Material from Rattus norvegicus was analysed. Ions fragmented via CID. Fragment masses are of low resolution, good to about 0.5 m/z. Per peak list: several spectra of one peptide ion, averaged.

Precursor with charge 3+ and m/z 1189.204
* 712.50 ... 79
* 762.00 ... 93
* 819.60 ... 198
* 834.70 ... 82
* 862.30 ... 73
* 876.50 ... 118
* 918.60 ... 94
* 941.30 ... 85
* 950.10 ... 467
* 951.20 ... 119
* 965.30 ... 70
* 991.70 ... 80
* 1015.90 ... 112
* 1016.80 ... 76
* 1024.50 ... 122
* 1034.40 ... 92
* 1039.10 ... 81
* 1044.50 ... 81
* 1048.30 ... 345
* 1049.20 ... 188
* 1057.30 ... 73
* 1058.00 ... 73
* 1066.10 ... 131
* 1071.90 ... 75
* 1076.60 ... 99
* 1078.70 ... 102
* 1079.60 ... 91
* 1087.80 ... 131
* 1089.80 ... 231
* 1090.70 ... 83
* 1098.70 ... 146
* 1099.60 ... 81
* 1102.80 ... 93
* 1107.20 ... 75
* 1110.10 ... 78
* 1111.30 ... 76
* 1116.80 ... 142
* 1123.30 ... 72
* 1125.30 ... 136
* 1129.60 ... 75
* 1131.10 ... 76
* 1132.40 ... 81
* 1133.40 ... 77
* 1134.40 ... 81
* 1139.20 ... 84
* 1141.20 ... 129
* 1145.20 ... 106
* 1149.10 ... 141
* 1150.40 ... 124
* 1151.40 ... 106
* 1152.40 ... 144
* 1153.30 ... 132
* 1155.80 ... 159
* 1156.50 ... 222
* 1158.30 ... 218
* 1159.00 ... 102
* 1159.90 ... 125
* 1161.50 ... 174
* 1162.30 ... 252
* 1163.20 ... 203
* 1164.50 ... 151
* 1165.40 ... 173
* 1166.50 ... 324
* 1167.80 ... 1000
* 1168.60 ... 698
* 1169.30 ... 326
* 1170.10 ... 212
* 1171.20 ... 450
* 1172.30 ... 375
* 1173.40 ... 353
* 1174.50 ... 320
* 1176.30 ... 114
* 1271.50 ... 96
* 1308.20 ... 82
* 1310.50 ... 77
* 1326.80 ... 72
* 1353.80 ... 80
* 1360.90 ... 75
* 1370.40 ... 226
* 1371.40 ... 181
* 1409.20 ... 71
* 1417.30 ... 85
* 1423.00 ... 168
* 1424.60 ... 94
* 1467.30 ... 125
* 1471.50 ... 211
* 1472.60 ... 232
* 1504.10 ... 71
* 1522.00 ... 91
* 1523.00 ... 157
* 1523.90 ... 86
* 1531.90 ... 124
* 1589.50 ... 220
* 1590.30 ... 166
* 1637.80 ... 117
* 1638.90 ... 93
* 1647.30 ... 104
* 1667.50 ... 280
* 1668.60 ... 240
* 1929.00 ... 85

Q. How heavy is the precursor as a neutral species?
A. 3564.590 Da, i.e. (m/z − 1.00728) × 3.

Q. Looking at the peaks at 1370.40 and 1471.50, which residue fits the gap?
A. The match is threonine (T): gap 101.10, residue mass 101.05.

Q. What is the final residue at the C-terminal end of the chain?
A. It is lysine (K).

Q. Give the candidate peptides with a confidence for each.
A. SMLLNYQHHWIVDNM(ox)PVTWC(cam)YEVEDNQK
Certainty: very strong
Could also be: none

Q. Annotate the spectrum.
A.
b(11)++ 712.50
b(12)++ 762.00
b(14)++ 876.50
b(15)++ 950.10
y(15)++ 965.30
y(8) 1024.50
b(17)-H2O++ 1039.10
b(17)++ 1048.30
y(17)++ 1071.90
b(18)++ 1098.70
b(20)++ 1271.50
b(10) 1310.50
y(10) 1370.40
y(10) iso1 1371.40
y(22)++ 1423.00
b(23)++ 1467.30
y(11) 1471.50
y(11) iso1 1472.60
y(23)++ 1504.10
b(24)++ 1531.90
y(13) 1667.50
y(13) iso1 1668.60

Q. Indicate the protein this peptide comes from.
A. Transmembrane 9 superfamily member 2 (Tm9sf2, Q66HG5), residues 145 to 172.

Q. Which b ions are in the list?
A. b10, b11, b12, b14, b15, b17, b18, b20, b23 and b24.

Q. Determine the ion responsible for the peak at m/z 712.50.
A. m/z 712.50 is b(11)++: the first 11 residues (SMLLNYQHHWI), charge 2+.